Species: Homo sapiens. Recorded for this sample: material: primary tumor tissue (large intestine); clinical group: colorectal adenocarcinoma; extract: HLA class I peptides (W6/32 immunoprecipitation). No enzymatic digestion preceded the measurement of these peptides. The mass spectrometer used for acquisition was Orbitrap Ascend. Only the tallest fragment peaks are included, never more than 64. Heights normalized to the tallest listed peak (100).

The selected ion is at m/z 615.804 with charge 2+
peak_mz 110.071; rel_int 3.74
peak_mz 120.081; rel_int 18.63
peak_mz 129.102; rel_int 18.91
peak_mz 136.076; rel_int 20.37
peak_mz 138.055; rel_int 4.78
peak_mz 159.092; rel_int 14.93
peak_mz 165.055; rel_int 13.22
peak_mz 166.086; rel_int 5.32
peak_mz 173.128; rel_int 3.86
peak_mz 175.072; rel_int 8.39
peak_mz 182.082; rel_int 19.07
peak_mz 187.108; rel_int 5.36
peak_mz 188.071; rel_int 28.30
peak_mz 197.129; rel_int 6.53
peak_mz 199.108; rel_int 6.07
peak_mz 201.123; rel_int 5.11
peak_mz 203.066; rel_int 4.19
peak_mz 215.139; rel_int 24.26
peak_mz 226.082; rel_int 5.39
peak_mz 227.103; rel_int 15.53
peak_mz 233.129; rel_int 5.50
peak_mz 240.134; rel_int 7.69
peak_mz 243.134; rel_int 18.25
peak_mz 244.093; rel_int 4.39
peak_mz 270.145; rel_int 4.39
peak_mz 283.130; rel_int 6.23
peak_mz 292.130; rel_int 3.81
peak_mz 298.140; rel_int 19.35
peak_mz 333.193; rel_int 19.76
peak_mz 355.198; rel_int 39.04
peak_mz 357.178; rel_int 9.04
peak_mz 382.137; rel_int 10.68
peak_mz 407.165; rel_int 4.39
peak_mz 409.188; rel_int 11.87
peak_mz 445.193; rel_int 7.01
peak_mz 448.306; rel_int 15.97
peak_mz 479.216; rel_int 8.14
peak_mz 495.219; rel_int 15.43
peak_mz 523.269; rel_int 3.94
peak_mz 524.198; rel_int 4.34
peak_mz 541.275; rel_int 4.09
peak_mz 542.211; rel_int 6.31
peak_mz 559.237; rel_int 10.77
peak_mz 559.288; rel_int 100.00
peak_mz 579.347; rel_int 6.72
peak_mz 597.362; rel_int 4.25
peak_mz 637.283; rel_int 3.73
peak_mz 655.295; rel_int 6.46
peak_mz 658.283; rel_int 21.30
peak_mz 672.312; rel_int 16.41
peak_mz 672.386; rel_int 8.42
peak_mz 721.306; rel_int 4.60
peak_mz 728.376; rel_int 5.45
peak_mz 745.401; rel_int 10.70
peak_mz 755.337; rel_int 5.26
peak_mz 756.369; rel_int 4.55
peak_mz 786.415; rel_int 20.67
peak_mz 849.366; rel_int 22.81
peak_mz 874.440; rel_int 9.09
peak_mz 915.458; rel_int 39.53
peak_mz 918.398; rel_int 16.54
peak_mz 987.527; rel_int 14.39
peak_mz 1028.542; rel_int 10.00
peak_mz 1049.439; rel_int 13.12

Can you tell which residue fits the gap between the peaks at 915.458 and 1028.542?
That is a gap of 113.084, so it matches leucine or isoleucine (L/I) (residue mass 113.084).

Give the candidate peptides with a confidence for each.
DSLENIPEKW
Estimated confidence: confident

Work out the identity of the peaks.
159.092 [Imm-W], 175.072 [a2], 203.066 [b2], 298.140 [b3-H2O], 333.193 [y2], 355.198 [int PEK], 357.178 [int LEN], 445.193 [b4], 541.275 [y4-H2O], 542.211 [b5-NH3], 559.237 [b5], 559.288 [y4], 655.295 [b6-NH3], 786.415 [y6], 915.458 [y7], 1028.542 [y8]
Likely co-fragmented peptide: DEHIYPYMY (2+), giving 182.082 [y1], 382.137 [b3], 495.219 [b4], 658.283 [b5], 755.337 [b6], 918.398 [b7], 1049.439 [b8]